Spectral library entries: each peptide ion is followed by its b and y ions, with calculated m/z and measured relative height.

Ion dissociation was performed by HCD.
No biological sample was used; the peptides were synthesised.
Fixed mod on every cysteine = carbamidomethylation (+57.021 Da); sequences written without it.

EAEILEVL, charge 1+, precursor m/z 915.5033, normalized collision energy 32
    330.130=100 b3
    443.214=53 b4
    556.298=25 b5
    201.087=22 b2
    685.340=19 b6
    231.170=10 y2

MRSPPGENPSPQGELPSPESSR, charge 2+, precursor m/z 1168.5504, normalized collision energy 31
    349.183=100 y3
    375.181=100 b3
    755.350=100 b7
    759.363=100 y7
    872.447=100 y8
    981.464=100 y19^2+
    869.393=50 b8
    1283.623=50 y12
    1464.654=50 b14